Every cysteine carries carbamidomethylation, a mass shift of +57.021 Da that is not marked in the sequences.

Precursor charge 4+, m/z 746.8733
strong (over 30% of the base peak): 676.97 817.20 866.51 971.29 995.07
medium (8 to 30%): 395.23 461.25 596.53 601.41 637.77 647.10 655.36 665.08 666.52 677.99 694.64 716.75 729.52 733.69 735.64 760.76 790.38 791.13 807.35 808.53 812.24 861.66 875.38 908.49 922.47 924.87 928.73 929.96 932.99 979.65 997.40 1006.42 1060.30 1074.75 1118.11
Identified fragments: 395.23 -> y3+ | 647.10 -> b12++ | 655.36 -> y5+ | 676.97 -> y11++ | 760.76 -> b14++ | 790.38 -> y13++ | 817.20 -> b15++ | 866.51 -> y7+ | 928.73 -> y15++ | 929.96 -> b17++ | 997.40 -> y8+ | 1060.30 -> b19++
Sequence: TLDIGGDKELSYLNLPEEMNPFLGYR
P(correct): 0.90
Lower-ranked matches: none
PTMs: none
Monoisotopic mass: 2983.4637 Da
Error: +0.1 ppm
Backbone bonds with an ion: 10 of 25
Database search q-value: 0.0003
Precursor neutral mass: 2983.464 Da
Stretches of unproven order: T1-S11, P16-E17, N20-P21, F22-L23, G24-R26

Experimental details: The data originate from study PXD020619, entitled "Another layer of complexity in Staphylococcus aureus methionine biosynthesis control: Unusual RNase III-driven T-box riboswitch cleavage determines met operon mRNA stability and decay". Organism: Staphylococcus aureus subsp. aureus str. Newman. Conditions of this sample: strain: Newman; material: cells; medium: chemically defined medium without methionine; treatment: methionine addition after methionine deprivation; dose: 10 mM methionine. The digesting enzyme was trypsin. Fragment tolerance: 0.5 m/z.